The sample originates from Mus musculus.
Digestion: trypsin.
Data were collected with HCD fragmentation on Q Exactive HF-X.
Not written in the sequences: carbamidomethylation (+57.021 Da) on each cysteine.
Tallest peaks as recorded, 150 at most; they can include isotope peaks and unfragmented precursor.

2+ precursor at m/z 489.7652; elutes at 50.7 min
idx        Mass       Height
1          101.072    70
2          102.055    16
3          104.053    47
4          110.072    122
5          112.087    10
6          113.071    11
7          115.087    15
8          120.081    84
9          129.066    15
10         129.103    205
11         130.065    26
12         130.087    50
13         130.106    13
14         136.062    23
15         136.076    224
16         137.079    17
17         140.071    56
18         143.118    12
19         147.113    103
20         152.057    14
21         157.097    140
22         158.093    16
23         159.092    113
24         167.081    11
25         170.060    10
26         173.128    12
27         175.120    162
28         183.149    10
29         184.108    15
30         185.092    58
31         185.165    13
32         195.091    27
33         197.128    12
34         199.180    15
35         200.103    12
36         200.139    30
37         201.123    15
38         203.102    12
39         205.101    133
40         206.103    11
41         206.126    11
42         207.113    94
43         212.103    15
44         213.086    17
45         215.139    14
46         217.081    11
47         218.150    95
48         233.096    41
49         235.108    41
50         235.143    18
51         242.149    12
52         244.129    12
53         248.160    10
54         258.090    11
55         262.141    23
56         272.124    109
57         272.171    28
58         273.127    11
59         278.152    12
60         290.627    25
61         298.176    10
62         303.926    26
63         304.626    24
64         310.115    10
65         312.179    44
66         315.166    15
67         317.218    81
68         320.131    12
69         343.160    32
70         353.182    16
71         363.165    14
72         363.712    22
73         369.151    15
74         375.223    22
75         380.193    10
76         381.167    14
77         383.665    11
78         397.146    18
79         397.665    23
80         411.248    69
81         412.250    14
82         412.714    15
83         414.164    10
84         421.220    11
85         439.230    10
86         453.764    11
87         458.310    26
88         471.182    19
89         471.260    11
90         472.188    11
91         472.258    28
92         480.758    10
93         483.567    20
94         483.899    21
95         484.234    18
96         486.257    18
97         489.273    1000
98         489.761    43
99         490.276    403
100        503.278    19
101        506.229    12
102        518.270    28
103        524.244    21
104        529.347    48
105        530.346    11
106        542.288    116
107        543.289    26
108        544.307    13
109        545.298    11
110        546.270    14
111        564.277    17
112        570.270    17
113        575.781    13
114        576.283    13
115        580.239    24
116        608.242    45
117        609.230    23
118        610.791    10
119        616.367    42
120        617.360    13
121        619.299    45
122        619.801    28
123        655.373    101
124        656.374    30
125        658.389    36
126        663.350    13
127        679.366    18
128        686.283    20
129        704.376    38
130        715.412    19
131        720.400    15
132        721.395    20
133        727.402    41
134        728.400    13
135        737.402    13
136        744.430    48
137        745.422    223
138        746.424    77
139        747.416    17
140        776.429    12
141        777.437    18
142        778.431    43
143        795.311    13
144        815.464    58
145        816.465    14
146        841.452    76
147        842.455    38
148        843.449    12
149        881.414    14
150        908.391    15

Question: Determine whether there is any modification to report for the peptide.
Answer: No, nothing to report.

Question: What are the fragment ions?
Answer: 147.11 y1; 262.14 y2; 375.22 y3; 503.28 y4; 616.37 y5; 744.43 y6; 815.46 y7; 235.11 b2; 363.17 b3; 129.10 y1-18; 130.09 y1-17; 244.13 y2-18; 486.26 y4-17; 727.40 y6-17; 363.71 y6-18(2+); 207.11 a2; 480.76 parent-18(2+); 101.07 imm Q; 136.08 imm Y; 130.11 y1-18 isotope; 137.08 imm Y isotope; 728.40 y6-17 isotope; 816.47 y7 isotope

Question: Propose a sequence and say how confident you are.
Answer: YAQIQLDK (confident, 99%)
Another precursor seems to contribute: QTSDGHWLMVHR, charge 3, m/z 489.57; its peaks: 175.12 y1; 312.18 y2; 411.25 y3; 542.29 y4; 655.37 y5; 841.45 y6